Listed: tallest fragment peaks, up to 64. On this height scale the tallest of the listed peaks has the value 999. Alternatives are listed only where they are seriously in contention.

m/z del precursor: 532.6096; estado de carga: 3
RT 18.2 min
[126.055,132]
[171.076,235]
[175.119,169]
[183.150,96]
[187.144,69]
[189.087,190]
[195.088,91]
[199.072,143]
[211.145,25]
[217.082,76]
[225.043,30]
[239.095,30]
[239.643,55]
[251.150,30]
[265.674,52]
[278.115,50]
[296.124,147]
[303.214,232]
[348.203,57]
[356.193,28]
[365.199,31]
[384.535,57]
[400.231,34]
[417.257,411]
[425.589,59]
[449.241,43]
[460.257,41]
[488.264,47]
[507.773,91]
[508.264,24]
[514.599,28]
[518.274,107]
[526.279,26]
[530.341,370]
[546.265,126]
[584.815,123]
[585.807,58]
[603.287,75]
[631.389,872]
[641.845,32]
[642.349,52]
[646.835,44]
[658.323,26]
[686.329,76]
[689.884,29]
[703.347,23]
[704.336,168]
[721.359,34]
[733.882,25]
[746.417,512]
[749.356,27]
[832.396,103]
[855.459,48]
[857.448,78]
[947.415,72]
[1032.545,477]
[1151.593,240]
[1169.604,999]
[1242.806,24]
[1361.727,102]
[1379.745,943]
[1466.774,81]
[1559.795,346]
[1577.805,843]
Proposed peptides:
* ESPLHGTQN(+0.98)TINKR [0.99]
Molecular formula: C66H110N22O24
Theoretical neutral mass: 1594.8063 Da
Mass error: +0.4 ppm
Matched intensity: 72%
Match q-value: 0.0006
From protein: Avidin (AVD, P02701)
Position in protein: 70-83
Protein's organism: Gallus gallus
Order not fixed by the main ion series: T7-Q8
Fragment assignments:
| m/z | ion |
|---|---|
| 175.119 | y1 |
| 183.150 | int PL-CO |
| 189.087 | a2 |
| 195.088 | int HG |
| 199.072 | b2-H2O |
| 211.145 | int PL |
| 217.082 | b2 |
| 251.150 | int LH |
| 265.674 | y4++ |
| 296.124 | b3-H2O |
| 303.214 | y2 |
| 348.203 | int PLH |
| 365.199 | y6-NH3++ |
| 400.231 | y3-NH3 |
| 417.257 | y3 |
| 488.264 | y8++ |
| 507.773 | y9-H2O++ |
| 508.264 | y9-NH3++ |
| 530.341 | y4 |
| 546.265 | b5-H2O |
| 603.287 | b6-H2O |
| 631.389 | y5 |
| 641.845 | y11++ |
| 704.336 | b7-H2O |
| 733.882 | y13++ |
| 746.417 | y6 |
| 832.396 | b8-H2O |
| 857.448 | y7-NH3 |
| 947.415 | b9-H2O |
| 1032.545 | y9 |
| 1151.593 | y10-H2O |
| 1169.604 | y10 |
| 1361.727 | y12-H2O |
| 1379.745 | y12 |
| 1466.774 | y13 |

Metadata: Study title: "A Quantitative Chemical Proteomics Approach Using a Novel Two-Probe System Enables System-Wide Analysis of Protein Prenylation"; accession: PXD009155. The study covers Homo sapiens and Mus musculus. The digestion used trypsin. Acquired on Q Exactive.